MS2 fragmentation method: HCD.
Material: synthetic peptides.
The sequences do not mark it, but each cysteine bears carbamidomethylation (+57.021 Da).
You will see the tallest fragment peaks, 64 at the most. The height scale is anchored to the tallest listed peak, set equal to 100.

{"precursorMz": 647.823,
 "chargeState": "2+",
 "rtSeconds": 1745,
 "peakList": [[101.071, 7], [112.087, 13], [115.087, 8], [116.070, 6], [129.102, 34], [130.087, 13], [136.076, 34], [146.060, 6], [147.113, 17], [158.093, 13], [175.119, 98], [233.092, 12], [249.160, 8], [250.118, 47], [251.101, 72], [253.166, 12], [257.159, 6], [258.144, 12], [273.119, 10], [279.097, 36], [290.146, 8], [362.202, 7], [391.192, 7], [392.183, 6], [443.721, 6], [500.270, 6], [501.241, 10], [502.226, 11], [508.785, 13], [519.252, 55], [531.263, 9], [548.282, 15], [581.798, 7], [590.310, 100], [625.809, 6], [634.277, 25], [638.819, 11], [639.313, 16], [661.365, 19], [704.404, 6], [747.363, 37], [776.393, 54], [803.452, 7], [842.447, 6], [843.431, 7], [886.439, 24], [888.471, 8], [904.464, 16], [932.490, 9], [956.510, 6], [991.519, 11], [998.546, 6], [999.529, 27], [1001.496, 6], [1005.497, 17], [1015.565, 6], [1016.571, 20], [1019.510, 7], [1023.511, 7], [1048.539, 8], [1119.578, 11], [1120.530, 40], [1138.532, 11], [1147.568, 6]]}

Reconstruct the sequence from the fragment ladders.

A neutral mass of 1293.631 Da follows from the precursor at m/z 647.823 with charge 2+.

y series read C-terminus first; origin at water plus a proton (19.018):
y1 175.119: +156.101 = R
y2 290.146: +115.027 = D
y3 391.192: +101.046 = T
y4 519.252: +128.060 = Q
y5 634.277: +115.025 = D
y6 747.363: +113.086 = L/I
Last y -> MH+ (whole peptide): 547.28 = an unresolved gap

Take a proton (1.007) as the start and read the b series from the N-terminus:
b2 279.097: +278.090 = a gap that could be D + Y, or F + M, or M + M(+15.99)
b3 392.183: +113.086 = L/I
b4 548.282: +156.099 = R
b5 661.365: +113.083 = L/I
b6 776.393: +115.028 = D
b8 1005.497: +229.104 = a gap that could be Q + T
b9 1120.530: +115.033 = D
Subtract the last b ion from the whole peptide (MH+, less water): 156.10 = R

Putting the steps together: <278.090>LRLDQTDR. This is not a full sequence. L stands for leucine or isoleucine, which have the same mass.

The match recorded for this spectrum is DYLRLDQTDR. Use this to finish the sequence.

278.090 = DY (calculated 278.090)
The whole peptide comes to 1293.631 Da, against 1293.631 measured.

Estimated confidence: confident
Identified fragments:
immonium Q	101.071
immonium R-17	112.087
immonium Y	136.076
y1-17	158.093
y1	175.119
a2	251.101
y2-17	273.119
b2	279.097
y2	290.146
y3	391.192
b3	392.183
b7-18(2+)	443.721
y8-17(2+)	500.270
y4-18	501.241
y4-17	502.226
y8(2+)	508.785
y4	519.252
b4-17	531.263
b4	548.282
y9-17(2+)	581.798
y9(2+)	590.310
y5	634.277
prec-18(2+)	638.819
prec-17(2+)	639.313
b5	661.365
y6	747.363
b6	776.393
b7-18	886.439
y8-18	998.546
y8-17	999.529
b8	1005.497
b9	1120.530